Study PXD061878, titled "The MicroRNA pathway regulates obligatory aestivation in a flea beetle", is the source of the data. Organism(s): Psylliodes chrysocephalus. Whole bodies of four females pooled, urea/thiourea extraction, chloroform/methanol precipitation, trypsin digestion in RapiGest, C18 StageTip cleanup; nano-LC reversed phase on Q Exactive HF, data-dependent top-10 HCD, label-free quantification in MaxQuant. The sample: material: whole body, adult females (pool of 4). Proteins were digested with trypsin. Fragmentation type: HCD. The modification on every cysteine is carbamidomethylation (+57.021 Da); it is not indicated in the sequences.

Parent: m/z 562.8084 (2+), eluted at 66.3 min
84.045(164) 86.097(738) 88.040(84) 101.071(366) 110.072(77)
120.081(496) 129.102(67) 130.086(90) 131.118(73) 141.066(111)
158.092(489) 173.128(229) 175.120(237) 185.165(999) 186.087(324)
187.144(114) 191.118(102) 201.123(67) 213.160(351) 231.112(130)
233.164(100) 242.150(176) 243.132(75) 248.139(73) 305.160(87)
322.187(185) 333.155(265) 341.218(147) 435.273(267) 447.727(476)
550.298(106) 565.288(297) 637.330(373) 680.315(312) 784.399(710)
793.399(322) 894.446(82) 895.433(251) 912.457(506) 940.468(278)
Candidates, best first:
* VLQFSDLFR - 99%
Molecular formula: C53H81N13O14; Calculated monoisotopic mass: 1123.6026 Da; Mass error: -0.3 ppm; Matched intensity: 70%; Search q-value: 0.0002; Precursor neutral mass: 1123.602 Da; Stretches of unproven order: V1-L2
Peak identities: {"175.120": "y1", "322.187": "y2", "435.273": "y3", "550.298": "y4", "637.330": "y5", "784.399": "y6", "912.457": "y7", "213.160": "b2", "341.218": "b3", "158.092": "y1-NH3", "305.160": "y2-NH3", "894.446": "y7-H2O", "895.433": "y7-NH3", "447.727": "y7-H2O++", "185.165": "a2", "242.150": "LQ internal", "84.045": "imm(Q-NH3)", "86.097": "imm(L/I)", "88.040": "imm(D)", "101.071": "imm(Q)", "120.081": "imm(F)"}
Apparently also in the isolation window: NAFLDGWFR (2+, m/z 563.28): b2 186.087, b3 333.155, y4 565.288, y5 680.315, y6 793.399, y7 940.468